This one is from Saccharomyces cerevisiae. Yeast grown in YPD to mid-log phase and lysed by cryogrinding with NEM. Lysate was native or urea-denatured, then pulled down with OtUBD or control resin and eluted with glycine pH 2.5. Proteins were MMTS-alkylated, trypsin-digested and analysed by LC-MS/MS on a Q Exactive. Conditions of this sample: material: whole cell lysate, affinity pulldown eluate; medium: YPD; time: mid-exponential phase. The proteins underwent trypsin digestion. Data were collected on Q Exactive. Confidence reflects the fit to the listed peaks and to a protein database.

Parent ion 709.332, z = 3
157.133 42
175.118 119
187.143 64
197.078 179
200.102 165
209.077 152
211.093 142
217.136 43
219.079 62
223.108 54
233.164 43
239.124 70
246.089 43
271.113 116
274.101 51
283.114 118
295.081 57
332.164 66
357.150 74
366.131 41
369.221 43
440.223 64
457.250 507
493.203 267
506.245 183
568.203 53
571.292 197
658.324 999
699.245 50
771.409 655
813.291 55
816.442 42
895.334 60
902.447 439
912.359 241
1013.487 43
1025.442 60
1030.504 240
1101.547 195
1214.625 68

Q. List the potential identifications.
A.
- YSDAMMNVLAQMISNPNAR (prob. 99%)

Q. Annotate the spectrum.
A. 658.324 is y6; 771.409 is y7; 457.250 is y4; 902.447 is y8; 912.359 is b8; 1030.504 is y9; 571.292 is y5; 1101.547 is y10; 200.102 is internal AQ; 175.118 is y1; 1214.625 is y11; 332.164 is internal MIS; 440.223 is y4-17; 1025.442 is b9; 895.334 is b8-17; 813.291 is b7; 223.108 is a2; 568.203 is b5; 274.101 is internal SDA; 699.245 is b6; 246.089 is internal MN; 1013.487 is y9-17; 366.131 is b3

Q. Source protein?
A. Importin subunit beta-1 (KAP95, Q06142), residues 677 to 695.

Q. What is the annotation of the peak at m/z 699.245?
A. mz=699.245; ion=b6; description=the first 6 residues (YSDAMM), charge 1+